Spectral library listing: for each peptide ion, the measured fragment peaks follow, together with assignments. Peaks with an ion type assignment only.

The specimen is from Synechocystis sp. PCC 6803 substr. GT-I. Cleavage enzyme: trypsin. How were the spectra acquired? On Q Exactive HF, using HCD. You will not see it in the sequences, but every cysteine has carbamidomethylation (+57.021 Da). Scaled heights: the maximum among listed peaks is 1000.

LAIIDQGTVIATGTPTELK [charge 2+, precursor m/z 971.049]
147.113 <82> y1 | 157.134 <137> a2 | 185.128 <537> b2 | 199.181 <120> internal II-CO | 227.175 <81> internal II | 229.119 <50> internal ID | 244.093 <61> internal DQ | 260.197 <112> y2 | 298.212 <1000> b3 | 300.154 <32> internal TPT
328.150 <63> internal PTE | 342.202 <140> internal IID | 357.177 <130> internal IDQ | 371.229 <46> y3-H2O | 383.301 <167> a4 | 389.239 <48> y3 | 411.297 <110> b4 | 413.239 <147> internal AIID | 441.234 <54> internal PTEL | 470.262 <41> internal IIDQ
508.313 <40> b5-H2O | 526.322 <110> b5 | 569.330 <63> y5-H2O | 587.340 <910> y5 | 654.387 <88> b6 | 688.387 <118> y6 | 711.402 <58> b7 | 727.400 <95> y7-H2O | 745.408 <438> y7 | 794.441 <126> b8-H2O
812.444 <78> b8 | 828.447 <41> y8-H2O | 846.457 <549> y8 | 893.509 <151> b9-H2O | 899.482 <93> y9-H2O | 911.518 <112> b9 | 917.494 <952> y9 | 962.542 <43> p-NH3^2 | 1006.587 <32> b10-H2O | 1012.569 <98> y10-H2O
1024.600 <42> b10 | 1030.578 <966> y10 | 1129.646 <451> y11 | 1230.695 <290> y12 | 1269.708 <127> y13-H2O | 1287.716 <740> y13 | 1397.770 <39> y14-H2O | 1398.749 <216> y14-NH3 | 1415.776 <218> y14 | 1512.791 <136> y15-H2O
1530.801 <635> y15 | 1625.868 <22> y16-H2O | 1626.869 <58> y16-NH3 | 1643.885 <223> y16
Confidence: 0.99

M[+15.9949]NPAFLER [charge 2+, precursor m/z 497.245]
70.066 <171> Imm-P | 84.045 <79> Imm-E-H2O | 86.097 <250> Imm-L/I | 87.056 <14> Imm-N | 102.055 <49> Imm-E | 120.081 <59> Imm-F | 141.102 <50> internal PA-CO | 169.097 <49> internal PA | 175.119 <260> y1 | 198.088 <182> b2-CH4SO
234.091 <21> a2 | 245.059 <157> b2-NH3 | 262.086 <352> b2 | 287.136 <21> y2-NH3 | 295.140 <20> b3-CH4SO | 304.162 <62> y2 | 316.166 <47> internal PAF | 342.112 <28> b3-NH3 | 359.138 <17> b3 | 366.706 <277> y6^2
413.150 <15> b4-NH3 | 417.246 <126> y3 | 465.246 <92> p-CH4SO^2 | 488.731 <137> p-NH3^2 | 564.315 <223> y4 | 635.351 <272> y5 | 732.404 <1000> y6 | 846.446 <61> y7
Confidence: 0.99

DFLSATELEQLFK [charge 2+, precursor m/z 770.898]
120.081 <293> Imm-F | 129.102 <91> y1-H2O | 130.086 <115> y1-NH3 | 147.113 <222> y1 | 183.113 <30> internal LS-H2O | 201.124 <130> internal LS | 233.165 <25> internal FL-CO | 235.108 <1000> a2 | 261.160 <30> internal FL | 263.103 <993> b2
294.181 <156> y2 | 371.193 <55> internal LEQ | 376.187 <178> b3 | 407.265 <99> y3 | 445.210 <103> b4-H2O | 463.218 <63> b4 | 517.311 <29> y4-H2O | 535.323 <131> y4 | 664.367 <157> y5 | 777.450 <197> y6
906.494 <156> y7 | 1007.541 <413> y8 | 1078.578 <333> y9 | 1147.593 <99> y10-H2O | 1165.610 <614> y10 | 1278.693 <97> y11
Confidence: 0.99

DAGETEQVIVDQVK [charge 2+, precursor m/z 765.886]
129.066 <32> internal AG | 129.102 <49> y1-H2O | 130.086 <73> y1-NH3 | 147.113 <179> y1 | 159.076 <394> a2 | 187.071 <972> b2 | 203.103 <53> internal ET-CO | 213.087 <94> internal ET-H2O | 213.160 <34> internal VI | 226.082 <45> b3-H2O
228.134 <45> internal QV | 231.098 <164> internal ET | 240.098 <35> internal EQ-H2O | 244.093 <615> b3 | 246.181 <150> y2 | 258.109 <119> internal EQ | 270.108 <127> internal GET-H2O | 288.119 <219> internal GET | 339.166 <37> internal EQV-H2O | 341.145 <60> internal TEQ-H2O
343.161 <137> internal VDQ | 345.140 <160> a4 | 355.124 <75> b4-H2O | 356.229 <65> y3-H2O | 357.177 <39> internal EQV | 357.212 <91> y3-NH3 | 359.156 <176> internal TEQ | 373.135 <304> b4 | 374.240 <198> y3 | 417.160 <33> internal GETE
442.229 <53> internal VDQV | 455.771 <40> y8-H2O^2 | 456.172 <139> b5-H2O | 456.245 <63> internal IVDQ | 458.225 <82> internal TEQV | 472.240 <32> y4-NH3 | 474.183 <150> b5 | 489.267 <668> y4 | 571.310 <87> y5-NH3 | 585.215 <139> b6-H2O
588.335 <696> y5 | 603.225 <94> b6 | 663.848 <46> y12-H2O^2 | 701.419 <1000> y6 | 713.273 <75> b7-H2O | 731.284 <111> b7 | 757.376 <46> p-NH3^2 | 800.488 <599> y7 | 812.341 <92> b8-H2O | 830.352 <171> b8
910.535 <64> y8-H2O | 911.521 <227> y8-NH3 | 928.546 <480> y8 | 943.434 <59> b9 | 1039.577 <59> y9-H2O | 1057.589 <464> y9 | 1141.615 <53> y10-NH3 | 1158.636 <701> y10 | 1287.682 <52> y11 | 1344.701 <93> y12
Confidence: 0.99

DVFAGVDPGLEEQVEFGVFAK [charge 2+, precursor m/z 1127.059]
155.081 <26> internal PG | 187.108 <128> a2 | 191.118 <52> internal FA-CO | 200.139 <22> y2-H2O | 215.103 <258> b2 | 218.150 <65> y2 | 219.113 <122> internal FA | 219.150 <17> internal VF-CO | 228.135 <37> internal QV | 247.144 <31> internal VF
268.165 <20> internal PGL | 270.109 <33> internal DPG | 272.124 <67> internal GVD | 276.134 <91> internal FAG | 304.166 <18> internal FGV | 318.181 <19> internal VFA | 334.140 <21> internal EFG | 343.161 <254> internal AGVD | 347.208 <67> y3-H2O | 362.171 <378> b3
365.218 <186> y3 | 375.202 <52> internal VFAG | 383.192 <24> internal DPGL | 397.208 <60> internal PGLE | 405.212 <21> a4 | 433.208 <164> b4 | 462.235 <115> a5 | 464.286 <30> y4 | 472.219 <79> b5-H2O | 490.230 <538> b5
521.308 <134> y5 | 526.250 <36> internal PGLEE | 561.304 <88> a6 | 571.288 <31> b6-H2O | 589.299 <112> b6 | 654.310 <64> internal PGLEEQ | 668.378 <151> y6 | 686.314 <27> b7-H2O | 704.324 <45> b7 | 766.891 <18> y14-NH3^2
775.399 <318> y14^2 | 779.406 <18> y7-H2O | 797.421 <175> y7 | 832.912 <39> y15^2 | 858.399 <17> b9 | 896.488 <104> y8 | 971.484 <28> b10 | 1007.525 <24> y9-NH3 | 1024.550 <81> y9 | 1135.576 <22> y10-H2O
1153.590 <134> y10 | 1264.621 <18> y11-H2O | 1282.631 <222> y11 | 1395.716 <54> y12 | 1452.737 <123> y13 | 1531.787 <41> y14-H2O | 1549.791 <1000> y14 | 1646.810 <26> y15-H2O | 1647.800 <29> y15-NH3 | 1664.818 <349> y15
1763.884 <49> y16 | 1820.909 <115> y17 | 1891.953 <35> y18
Confidence: 0.99